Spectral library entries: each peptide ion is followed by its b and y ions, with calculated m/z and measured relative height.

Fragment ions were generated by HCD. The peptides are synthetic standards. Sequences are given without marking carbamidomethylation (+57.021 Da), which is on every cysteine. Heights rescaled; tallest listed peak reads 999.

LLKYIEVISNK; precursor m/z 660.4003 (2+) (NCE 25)
147.113 ... 40 y1
227.175 ... 110 b2
261.156 ... 50 y2
348.188 ... 170 y3
355.270 ... 90 b3
461.272 ... 90 y4
518.334 ... 180 b4
547.316 ... 999 y9++
560.340 ... 90 y5
603.858 ... 180 y10++
631.418 ... 90 b5
689.383 ... 180 y6
760.460 ... 40 b6
802.467 ... 280 y7
859.529 ... 60 b7
965.530 ... 539 y8
972.613 ... 80 b8
1059.645 ... 20 b9
1093.625 ... 210 y9
1173.688 ... 20 b10
1206.709 ... 10 y10

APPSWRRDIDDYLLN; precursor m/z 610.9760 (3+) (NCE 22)
133.061 ... 300 y1
246.145 ... 90 y2
597.804 ... 10 b10++
655.318 ... 40 b11++
736.849 ... 130 b12++
793.392 ... 599 b13++
831.915 ... 50 y13++
849.934 ... 999 b14++

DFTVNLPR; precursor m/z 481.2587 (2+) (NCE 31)
175.119 ... 60 y1
263.103 ... 270 b2
272.172 ... 250 y2
299.687 ... 20 y5++
364.150 ... 120 b3
385.256 ... 150 y3
499.299 ... 939 y4
598.367 ... 549 y5
699.415 ... 999 y6

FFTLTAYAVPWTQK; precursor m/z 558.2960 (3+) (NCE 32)
147.113 ... 428 y1
275.171 ... 95 y2
295.144 ... 333 b2
330.179 ... 999 y5++
376.219 ... 143 y3
396.192 ... 190 b3
415.232 ... 95 y7++
562.298 ... 95 y4
610.324 ... 95 b5
659.351 ... 523 y5
681.361 ... 476 b6
829.457 ... 48 y7
844.424 ... 190 b7
915.461 ... 143 b8

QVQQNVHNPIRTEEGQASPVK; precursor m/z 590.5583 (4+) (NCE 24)
147.113 ... 154 y1
228.134 ... 154 b2
501.303 ... 77 y5
554.957 ... 230 y15+++
587.980 ... 154 y16+++
625.994 ... 692 y17+++
668.680 ... 999 y18+++
705.351 ... 307 b19+++
711.366 ... 768 y19+++
744.389 ... 154 y20+++
763.402 ... 307 y14++

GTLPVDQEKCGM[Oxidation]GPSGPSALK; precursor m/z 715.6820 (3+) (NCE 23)
159.076 ... 16 b2
272.160 ... 16 b3
653.318 ... 32 y13++
717.839 ... 48 y14++
756.425 ... 32 y8
781.869 ... 64 y15++
813.446 ... 64 y9
839.382 ... 226 y16++
888.916 ... 97 y17++
937.443 ... 999 y18++
993.985 ... 32 y19++

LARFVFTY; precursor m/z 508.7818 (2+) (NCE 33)
182.081 ... 929 y1
185.128 ... 20 b2
283.129 ... 549 y2
294.187 ... 20 b5++
341.230 ... 150 b3
418.245 ... 60 b7++
430.197 ... 10 y3
488.298 ... 170 b4
587.366 ... 669 b5
734.435 ... 999 b6
832.435 ... 50 y6
835.482 ... 440 b7
903.472 ... 60 y7

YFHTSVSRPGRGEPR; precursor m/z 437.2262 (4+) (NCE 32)
175.119 ... 50 y1
272.172 ... 470 y2
311.139 ... 40 b2
384.709 ... 80 y7++
399.886 ... 120 y11+++
433.569 ... 689 y12+++
448.198 ... 50 b3
458.236 ... 20 y4
479.255 ... 999 y13+++
492.244 ... 20 b13+++
506.276 ... 10 y9++
528.278 ... 330 y14+++
599.326 ... 100 y11++
649.850 ... 160 y12++

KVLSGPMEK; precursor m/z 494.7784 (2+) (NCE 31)
147.113 ... 150 y1
228.171 ... 90 b2
276.155 ... 80 y2
341.255 ... 50 b3
485.308 ... 30 b5
504.249 ... 100 y4
561.270 ... 170 y5
648.302 ... 400 y6
713.401 ... 50 b7
761.386 ... 999 y7
842.444 ... 60 b8
860.455 ... 470 y8

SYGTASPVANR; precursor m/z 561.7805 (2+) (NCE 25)
175.119 ... 20 y1
251.103 ... 390 b2
278.664 ... 30 y5++
289.162 ... 30 y2
308.124 ... 140 b3
322.180 ... 20 y6++
357.698 ... 10 y7++
360.199 ... 70 y3
409.172 ... 120 b4
436.733 ... 60 y9++
459.267 ... 20 y4
480.209 ... 70 b5
518.265 ... 30 y10++
556.320 ... 709 y5
567.241 ... 40 b6
643.352 ... 679 y6
714.389 ... 529 y7
815.437 ... 180 y8
872.458 ... 999 y9

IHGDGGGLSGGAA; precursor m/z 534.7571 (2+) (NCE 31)
161.092 ... 430 y2
218.114 ... 110 y3
251.150 ... 140 b2
269.124 ... 170 b6++
275.135 ... 120 y4
308.172 ... 20 b3
354.177 ... 130 b8++
362.167 ... 140 y5
397.693 ... 160 b9++
423.199 ... 70 b4
426.204 ... 210 b10++
454.715 ... 639 b11++
490.233 ... 130 b12++
537.242 ... 50 b6
594.263 ... 260 b7
707.347 ... 599 b8
794.379 ... 270 b9
851.401 ... 140 b10
908.422 ... 999 b11
979.459 ... 80 b12

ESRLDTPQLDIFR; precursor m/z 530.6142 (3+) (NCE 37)
175.119 ... 669 y1
322.187 ... 240 y2
373.183 ... 60 b3
400.201 ... 50 b7++
435.271 ... 689 y3
444.751 ... 80 y7++
486.267 ... 60 b4
550.298 ... 999 y4
601.294 ... 769 b5
663.382 ... 889 y5
702.342 ... 789 b6
791.441 ... 320 y6
888.494 ... 130 y7
927.453 ... 230 b8

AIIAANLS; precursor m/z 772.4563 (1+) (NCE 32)
185.128 ... 886 b2
219.134 ... 124 y2
298.213 ... 999 b3
333.177 ... 62 y3
369.250 ... 659 b4
404.214 ... 51 y4
440.287 ... 360 b5
475.251 ... 51 y5
554.330 ... 700 b6
588.335 ... 72 y6
667.414 ... 525 b7